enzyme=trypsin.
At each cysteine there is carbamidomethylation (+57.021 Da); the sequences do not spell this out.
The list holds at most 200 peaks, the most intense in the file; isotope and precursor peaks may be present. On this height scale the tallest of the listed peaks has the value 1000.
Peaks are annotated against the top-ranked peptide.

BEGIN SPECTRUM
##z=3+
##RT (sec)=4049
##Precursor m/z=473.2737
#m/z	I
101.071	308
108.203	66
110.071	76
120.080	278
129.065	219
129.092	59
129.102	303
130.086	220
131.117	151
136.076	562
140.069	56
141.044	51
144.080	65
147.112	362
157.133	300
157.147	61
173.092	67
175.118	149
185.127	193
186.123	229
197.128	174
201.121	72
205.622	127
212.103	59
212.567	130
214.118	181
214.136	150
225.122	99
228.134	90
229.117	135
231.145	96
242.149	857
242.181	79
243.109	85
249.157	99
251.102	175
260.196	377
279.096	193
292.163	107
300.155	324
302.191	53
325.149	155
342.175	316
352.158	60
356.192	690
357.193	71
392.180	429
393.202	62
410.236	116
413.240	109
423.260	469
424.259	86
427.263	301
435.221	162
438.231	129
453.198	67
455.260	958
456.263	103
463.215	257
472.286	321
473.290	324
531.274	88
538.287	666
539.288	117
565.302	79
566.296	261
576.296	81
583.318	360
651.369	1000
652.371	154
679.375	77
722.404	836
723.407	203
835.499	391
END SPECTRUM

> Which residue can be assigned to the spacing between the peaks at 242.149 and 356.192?
Peak-to-peak difference 114.043; matches asparagine (N), residue mass 114.043.

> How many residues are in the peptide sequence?
Residue count: 12.

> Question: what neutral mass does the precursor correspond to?
A neutral mass of 1416.799 Da follows from (m/z − 1.00728) × 3.

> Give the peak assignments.
| m/z | ion |
|---|---|
| 101.071 | immonium Q |
| 129.102 | y1-H2O |
| 130.086 | y1-NH3 |
| 136.076 | immonium Y |
| 147.112 | y1 |
| 157.133 | int IA-CO |
| 185.127 | int IA |
| 186.123 | int NV-CO |
| 201.121 | int LD-CO |
| 214.118 | int NV |
| 225.122 | b2-NH3 |
| 228.134 | int VQ |
| 229.117 | int LD |
| 242.149 | b2 |
| 242.181 | y2-H2O |
| 243.109 | int QN |
| 251.102 | int DY-CO |
| 260.196 | y2 |
| 279.096 | int DY |
| 300.155 | int ALD |
| 342.175 | int QNV |
| 356.192 | b3 |
| 357.193 | b3 isotope |
| 392.180 | int LDY |
| 413.240 | int IALD |
| 423.260 | y3 |
| 424.259 | y3 isotope |
| 427.263 | a4 |
| 438.231 | b4-NH3 |
| 455.260 | b4 |
| 456.263 | b4 isotope |
| 463.215 | int ALDY |
| 538.287 | y4 |
| 539.288 | y4 isotope |
| 565.302 | b5-H2O |
| 566.296 | b5-NH3 |
| 583.318 | b5 |
| 651.369 | y5 |
| 652.371 | y5 isotope |
| 679.375 | b6-NH3 |
| 722.404 | y6 |
| 723.407 | y6 isotope |

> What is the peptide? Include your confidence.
{"LQNVQIALDYLK": 0.99}

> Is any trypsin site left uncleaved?
None were missed.

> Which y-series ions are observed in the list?
y1, y2, y3, y4, y5 and y6.

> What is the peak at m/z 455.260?
The signal at m/z 455.260 is annotated b4: the first 4 residues (LQNV), charge 1+.